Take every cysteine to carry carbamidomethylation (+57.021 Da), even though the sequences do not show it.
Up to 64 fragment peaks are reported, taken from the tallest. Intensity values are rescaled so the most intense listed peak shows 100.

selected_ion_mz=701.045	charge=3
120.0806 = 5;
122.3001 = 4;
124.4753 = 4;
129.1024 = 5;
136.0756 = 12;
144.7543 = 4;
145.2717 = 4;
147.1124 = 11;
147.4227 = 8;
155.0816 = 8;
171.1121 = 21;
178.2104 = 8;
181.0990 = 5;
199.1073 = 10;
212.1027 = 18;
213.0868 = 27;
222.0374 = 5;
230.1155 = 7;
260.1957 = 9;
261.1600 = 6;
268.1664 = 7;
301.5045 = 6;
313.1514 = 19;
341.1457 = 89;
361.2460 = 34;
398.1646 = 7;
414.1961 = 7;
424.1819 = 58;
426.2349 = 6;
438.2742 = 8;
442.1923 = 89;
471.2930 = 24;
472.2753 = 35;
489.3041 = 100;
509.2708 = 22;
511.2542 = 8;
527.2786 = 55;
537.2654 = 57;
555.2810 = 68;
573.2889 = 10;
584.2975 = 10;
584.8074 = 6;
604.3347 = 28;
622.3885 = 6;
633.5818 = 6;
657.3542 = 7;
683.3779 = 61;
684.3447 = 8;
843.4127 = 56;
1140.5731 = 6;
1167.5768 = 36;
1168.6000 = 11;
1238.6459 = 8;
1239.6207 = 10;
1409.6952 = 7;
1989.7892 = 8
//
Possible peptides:
1) GGPTPGLLGIAPNIPHSFNNK (prob. 90%)
Mods: none | Formula: C95H149N27O27 | Bonds covered: 7 of 20 | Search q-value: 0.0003 | Observed mass: 2100.113 Da | Stretches of unproven order: G1-P3, P5-I10, P12-I14, P15-N19
Matched peaks: y7 843.4127, y10 1167.5768, b4 313.1514, b3 212.1027, y1 147.1124, y10(2+) 584.2975, y11 1238.6459, y2 261.1600, y1-18 129.1024, immonium F 120.0806

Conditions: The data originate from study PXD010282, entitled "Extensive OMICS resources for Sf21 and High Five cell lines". The study covers Spodoptera frugiperda and Trichoplusia ni. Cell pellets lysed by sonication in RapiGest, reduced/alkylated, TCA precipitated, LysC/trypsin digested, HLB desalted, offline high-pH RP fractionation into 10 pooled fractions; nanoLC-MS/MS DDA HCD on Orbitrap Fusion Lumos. Experimental condition: strain: High Five; material: cells; extract: tryptic peptides, high pH reversed-phase prefractionated; method: MaxQuant Andromeda peak list, HCD FTMS. Peptides were generated by digestion with trypsin. Note that fragments of known charge are reported as if singly charged.